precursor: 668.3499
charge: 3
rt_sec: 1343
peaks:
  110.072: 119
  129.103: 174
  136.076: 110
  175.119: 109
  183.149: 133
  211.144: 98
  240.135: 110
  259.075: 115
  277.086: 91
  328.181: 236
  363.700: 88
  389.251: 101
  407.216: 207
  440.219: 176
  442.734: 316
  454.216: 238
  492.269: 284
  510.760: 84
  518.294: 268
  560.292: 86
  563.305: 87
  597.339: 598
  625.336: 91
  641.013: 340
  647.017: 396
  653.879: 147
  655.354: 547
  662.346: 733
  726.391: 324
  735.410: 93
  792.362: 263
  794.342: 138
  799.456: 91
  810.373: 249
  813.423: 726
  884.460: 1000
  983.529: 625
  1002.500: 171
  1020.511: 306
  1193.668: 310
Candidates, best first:
- EM(ox)EKYIPIVASAHETIR 99%
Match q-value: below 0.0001 | Neutral mass: 2002.028 Da | Order not shown by the fragments: T15-I16
Fragment assignments:
175.12 → y1
389.25 → y3
518.29 → y4
655.35 → y5
328.18 → y5++
726.39 → y6
363.70 → y6++
813.42 → y7
407.22 → y7++
884.46 → y8
442.73 → y8++
983.53 → y9
492.27 → y9++
1193.67 → y11
597.34 → y11++
653.88 → y12++
735.41 → y13++
799.46 → y14++
625.34 → y16+++
277.09 → b2
810.37 → b6
454.22 → b7++
1020.51 → b8
510.76 → b8++
560.29 → b9++
259.08 → b2-H2O
792.36 → b6-H2O
1002.50 → b8-H2O
647.02 → p-CH4SO+++
662.35 → p-H2O+++
183.15 → internal-IP-CO
211.14 → internal-IP
110.07 → Imm-H
136.08 → Imm-Y

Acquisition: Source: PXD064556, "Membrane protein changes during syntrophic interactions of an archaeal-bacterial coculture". Species in the dataset: Nitratidesulfovibrio vulgaris str. Hildenborough and Methanococcus maripaludis S2. Experimental condition: treatment: monoculture; material: whole cells; medium: CCMA medium, anaerobic, 37 °C; time: stationary phase. The peptides result from digestion with trypsin. Mass spectrometer Orbitrap Exploris 480, fragmentation HCD.